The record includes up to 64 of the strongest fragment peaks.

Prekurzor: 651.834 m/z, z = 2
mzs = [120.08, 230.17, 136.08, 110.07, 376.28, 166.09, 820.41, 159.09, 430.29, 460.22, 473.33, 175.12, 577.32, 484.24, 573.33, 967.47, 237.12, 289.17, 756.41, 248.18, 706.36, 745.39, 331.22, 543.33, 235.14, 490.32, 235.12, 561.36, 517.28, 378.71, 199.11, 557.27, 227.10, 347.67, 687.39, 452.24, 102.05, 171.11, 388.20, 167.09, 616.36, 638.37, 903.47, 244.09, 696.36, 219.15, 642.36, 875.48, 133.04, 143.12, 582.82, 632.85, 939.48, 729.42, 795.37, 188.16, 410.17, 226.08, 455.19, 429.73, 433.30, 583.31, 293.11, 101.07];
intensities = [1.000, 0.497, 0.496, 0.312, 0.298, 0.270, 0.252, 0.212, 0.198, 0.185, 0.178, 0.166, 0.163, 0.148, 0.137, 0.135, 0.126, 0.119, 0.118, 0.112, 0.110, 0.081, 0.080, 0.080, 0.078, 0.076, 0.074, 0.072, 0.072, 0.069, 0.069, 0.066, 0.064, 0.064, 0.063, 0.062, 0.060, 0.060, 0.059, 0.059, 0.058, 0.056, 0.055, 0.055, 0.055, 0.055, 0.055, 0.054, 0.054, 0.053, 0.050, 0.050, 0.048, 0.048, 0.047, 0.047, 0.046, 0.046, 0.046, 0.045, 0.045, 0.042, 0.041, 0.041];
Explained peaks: 166.09 y1 +F | 237.12 y2 +A | 331.22 b1 +[+229.1629]-T | 430.29 b2 +V | 577.32 b3 +M[+15.9949] | 706.36 b4 +E | 820.41 b5 +N | 967.47 b6 +F | 642.36 b4-CH4SO | 756.41 b5-CH4SO | 903.47 b6-CH4SO | 939.48 a6 | 102.05 E immonium | 120.08 F immonium | 230.17 cleaved tag
Sequence: [+229.1629]-TVM[+15.9949]ENFVAF [secure]
Modifications: a TMT 6/10/11-plex tag on the N-terminus and oxidation on M3 | Chemical formula: C57[13C]4H92N11[15N]O17S | Explained intensity: 41% | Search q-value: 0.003 | Protein: Albumin (ALB, P02769) | Residues: 569-577 | Species: Bos taurus | Measured neutral mass: 1301.653 Da | Termini: one end was not made by the enzyme | Stretches of unproven order: none

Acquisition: Sample organism: Bos taurus. Experimental condition: material: serum; time: 12-24 h after calving; mixed groups: retained placenta and physiologic puerperium samples plus pooled internal standard. Proteins were subjected to digestion with trypsin. Which instrument? Q Exactive.